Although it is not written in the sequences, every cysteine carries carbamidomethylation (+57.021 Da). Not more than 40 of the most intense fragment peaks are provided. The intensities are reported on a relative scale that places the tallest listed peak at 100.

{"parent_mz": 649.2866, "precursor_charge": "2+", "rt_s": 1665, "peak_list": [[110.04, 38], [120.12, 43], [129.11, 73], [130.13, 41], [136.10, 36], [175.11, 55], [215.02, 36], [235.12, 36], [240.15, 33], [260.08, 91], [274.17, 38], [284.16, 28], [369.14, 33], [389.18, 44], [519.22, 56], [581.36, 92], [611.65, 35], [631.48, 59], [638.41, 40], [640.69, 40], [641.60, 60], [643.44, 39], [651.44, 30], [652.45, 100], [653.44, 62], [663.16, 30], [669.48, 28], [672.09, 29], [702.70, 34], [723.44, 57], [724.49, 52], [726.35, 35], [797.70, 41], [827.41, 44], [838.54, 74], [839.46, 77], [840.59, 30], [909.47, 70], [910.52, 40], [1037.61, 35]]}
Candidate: SGDEADAAFSATR
Confidence in the match: very strong, 99%
Modified residues: none; Theoretical neutral mass: 1296.5582 Da; Error: +0.3 ppm; Bonds covered: 7 of 12; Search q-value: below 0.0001; From protein: RFTS domain-containing protein (TGME49_228120, S8GFS8); Species: Toxoplasma gondii
Assigned peaks:
- 120.12: immonium F
- 175.11: y1
- 260.08: b3
- 389.18: b4
- 581.36: y5
- 640.69: p-H2O++
- 652.45: y6
- 723.44: y7
- 838.54: y8
- 909.47: y9
- 910.52: y9 M+1

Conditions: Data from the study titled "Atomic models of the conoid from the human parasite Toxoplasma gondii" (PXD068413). Origin (species): Toxoplasma gondii. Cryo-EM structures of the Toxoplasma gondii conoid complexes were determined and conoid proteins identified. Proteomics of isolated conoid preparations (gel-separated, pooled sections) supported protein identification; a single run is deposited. Enzyme used for proteolysis: trypsin. The measurements were made on Orbitrap Eclipse. The fragment scans are low resolution (about ±0.5 m/z).